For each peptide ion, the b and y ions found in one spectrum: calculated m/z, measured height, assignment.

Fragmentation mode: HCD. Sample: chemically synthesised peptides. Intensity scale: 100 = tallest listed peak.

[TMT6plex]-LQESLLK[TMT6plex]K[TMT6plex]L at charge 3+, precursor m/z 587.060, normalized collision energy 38
132.102; 1 = y1
343.254; 100 = b1
423.812; 23 = y3^2+
471.313; 35 = b2
480.355; 31 = y4^2+
489.360; 39 = y2
536.897; 17 = y5^2+
580.413; 81 = y6^2+
600.355; 43 = b3
635.910; 37 = b7^2+
644.934; 37 = y7^2+
687.387; 18 = b4
708.963; 89 = y8^2+
800.472; 20 = b5
846.618; 13 = y3
913.556; 11 = b6
959.702; 8 = y4
1072.786; 2 = y5
1159.818; 5 = y6
1288.860; 3 = y7

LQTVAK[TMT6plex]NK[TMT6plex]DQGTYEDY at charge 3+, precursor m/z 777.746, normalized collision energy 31
182.081; 100 = y1
242.150; 94 = b2
297.108; 65 = y2
343.198; 32 = b3
426.151; 10 = y3
589.214; 13 = y4
671.435; 42 = b8^2+
728.948; 61 = b9^2+
792.977; 39 = b10^2+
821.488; 32 = b11^2+
872.012; 32 = b12^2+
875.342; 42 = y7
909.967; 23 = y11^2+
945.486; 55 = y12^2+
953.544; 23 = b13^2+
995.020; 26 = y13^2+
1018.065; 29 = b14^2+
1045.544; 87 = y14^2+
1075.578; 32 = b15^2+

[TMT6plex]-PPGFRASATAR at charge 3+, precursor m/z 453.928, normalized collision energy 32
175.119; 100 = y1
246.156; 6 = y2
327.223; 11 = b1
347.204; 14 = y3
392.737; 41 = b5^2+
418.241; 25 = y4
471.772; 10 = b7^2+
481.297; 63 = b3
505.273; 54 = y5
507.290; 23 = b8^2+
517.281; 40 = y10^2+
557.814; 75 = b9^2+
576.310; 80 = y6
593.333; 91 = b10^2+
628.366; 33 = b4

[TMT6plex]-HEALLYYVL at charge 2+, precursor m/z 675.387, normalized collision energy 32
132.102; 2 = y1
231.170; 20 = y2
340.700; 41 = b4^2+
367.229; 3 = b1
394.234; 2 = y3
397.242; 100 = b5^2+
478.774; 43 = b6^2+
496.272; 4 = b2
560.305; 4 = b7^2+
567.309; 12 = b3
680.393; 34 = b4
793.477; 63 = b5
956.540; 45 = b6
1119.604; 14 = b7

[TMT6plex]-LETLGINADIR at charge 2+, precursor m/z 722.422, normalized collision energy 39
175.119; 18 = y1
288.203; 100 = y2
343.254; 11 = b1
403.230; 1 = y3
472.297; 13 = b2
573.345; 10 = b3
588.310; 1 = y5
686.429; 8 = b4
743.450; 17 = b5
758.416; 4 = y7
856.534; 8 = b6
871.500; 2 = y8
970.577; 5 = b7
972.547; 4 = y9
1041.614; 2 = b8
1101.590; 6 = y10
1156.641; 18 = b9
1269.725; 1 = b10

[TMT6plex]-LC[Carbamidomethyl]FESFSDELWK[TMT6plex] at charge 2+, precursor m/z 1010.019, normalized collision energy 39
343.254; 45 = b1
376.276; 100 = y1
503.285; 49 = b2
562.355; 66 = y2
650.353; 23 = b3
675.439; 31 = y3
779.396; 48 = b4
804.482; 41 = y4
866.428; 28 = b5
919.509; 14 = y5
1006.541; 22 = y6
1013.496; 14 = b6
1215.555; 54 = b8
1240.641; 14 = y8
1344.598; 32 = b9
1457.682; 21 = b10

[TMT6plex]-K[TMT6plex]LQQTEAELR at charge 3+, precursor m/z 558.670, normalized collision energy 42
175.119; 72 = y1
288.203; 100 = y2
294.218; 24 = b1^2+
350.760; 14 = b2^2+
414.789; 30 = b3^2+
417.246; 4 = y3
478.818; 23 = b4^2+
488.283; 22 = y4
529.342; 21 = b5^2+
587.428; 9 = b1
593.863; 54 = b6^2+
617.325; 7 = y5
629.382; 23 = b7^2+
693.903; 12 = b8^2+
700.512; 2 = b2
718.373; 9 = y6
750.445; 6 = b9^2+
828.571; 3 = b3
846.432; 8 = y7
974.490; 6 = y8
1087.574; 8 = y9